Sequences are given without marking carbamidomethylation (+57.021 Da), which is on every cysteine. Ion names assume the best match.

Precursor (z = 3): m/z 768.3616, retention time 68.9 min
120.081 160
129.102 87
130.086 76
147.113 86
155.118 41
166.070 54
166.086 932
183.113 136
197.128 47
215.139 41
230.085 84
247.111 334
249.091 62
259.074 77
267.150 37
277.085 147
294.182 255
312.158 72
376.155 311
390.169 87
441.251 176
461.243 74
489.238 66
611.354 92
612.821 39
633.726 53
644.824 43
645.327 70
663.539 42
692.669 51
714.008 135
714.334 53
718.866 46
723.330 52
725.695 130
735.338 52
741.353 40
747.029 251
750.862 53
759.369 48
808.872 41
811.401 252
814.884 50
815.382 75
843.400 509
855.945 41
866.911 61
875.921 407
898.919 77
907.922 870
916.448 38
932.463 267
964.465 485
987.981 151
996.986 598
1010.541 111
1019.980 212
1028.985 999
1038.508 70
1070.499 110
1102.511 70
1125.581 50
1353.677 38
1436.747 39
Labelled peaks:
147.113  y1 +K
294.182  y2 +F
441.251  y3 +F
611.354  y5 +GL
1010.541  y8 +RNE
1125.581  y9 +D
612.821  y10^2 +V
1353.677  y11 +E
750.862  y12^2 +M(+15.99)
814.884  y13^2 +Q
843.400  y14^2 +G
907.922  y15^2 +E
964.465  y16^2 +I
1028.985  y17^2 +E
1102.511  y18^2 +M(+15.99)
735.338  y18^3
247.111  b2 +VM(+15.99)
376.155  b3 +E
489.238  b4 +I
129.102  y1-H2O
130.086  y1-NH3
718.866  y12-CH4SO^2
811.401  y14-CH4SO^2
875.921  y15-CH4SO^2
898.919  y15-H2O^2
932.463  y16-CH4SO^2
996.986  y17-CH4SO^2
1019.980  y17-H2O^2
1070.499  y18-CH4SO^2
183.113  b2-CH4SO
312.158  b3-CH4SO
461.243  a4
747.029  precursor-CH4SO^3
249.091  int(M(+15.99)E-CO)
259.074  int(M(+15.99)E-H2O)
277.085  int(M(+15.99)E)
390.169  int(M(+15.99)EI)
120.081  imm F
815.382  y13^2 M+1
Interpretation: VM(+15.99)EIEGQM(+15.99)EVDRNEGLFFK (almost certain)
Formula: C99H155N25O34S2; Theoretical neutral mass: 2302.0610 Da; From protein: Transmembrane protein (KIW84_076746, A0A9D4VZ21); Organism: Pisum sativum; Neutral mass: 2302.063 Da; Order not fixed by the main ion series: R12-E14, G15-L16

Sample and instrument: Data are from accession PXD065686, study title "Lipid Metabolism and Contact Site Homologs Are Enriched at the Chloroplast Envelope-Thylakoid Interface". In terms of species, the sample is from Lathyrus oleraceus. Recorded for this sample: material: chloroplast membrane fraction; extract: sucrose gradient membrane fraction, in-gel tryptic digest. Enzyme: trypsin. Run on Orbitrap Eclipse.